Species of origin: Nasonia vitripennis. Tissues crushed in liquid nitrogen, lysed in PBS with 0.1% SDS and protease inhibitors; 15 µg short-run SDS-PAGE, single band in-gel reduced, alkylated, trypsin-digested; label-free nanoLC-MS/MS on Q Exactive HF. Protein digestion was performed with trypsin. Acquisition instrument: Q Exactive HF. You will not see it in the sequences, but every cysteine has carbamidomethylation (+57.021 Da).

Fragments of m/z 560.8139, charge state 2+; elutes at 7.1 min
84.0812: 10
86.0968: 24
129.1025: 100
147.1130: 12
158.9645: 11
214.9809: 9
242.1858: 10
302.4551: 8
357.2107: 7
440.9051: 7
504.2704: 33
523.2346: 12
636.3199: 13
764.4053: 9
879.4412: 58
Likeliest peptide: IKDKISSSDK
Estimated probability: 0.99
Precursor error: -0.3 ppm; Share of listed intensity explained: 89%; Protein match: Heat shock 70 kDa protein cognate 4 (100114493, A0A7M6UWG2); Location: 558-567; Precursor neutral mass: 1119.613 Da
Explained peaks:
* 84.0812 = imm K-NH3
* 86.0968 = imm L/I
* 129.1025 = y1-H2O+
* 147.1130 = y1+
* 242.1858 = b2+
* 357.2107 = b3+
* 504.2704 = y9++
* 523.2346 = y5+
* 636.3199 = y6+
* 764.4053 = y7+
* 879.4412 = y8+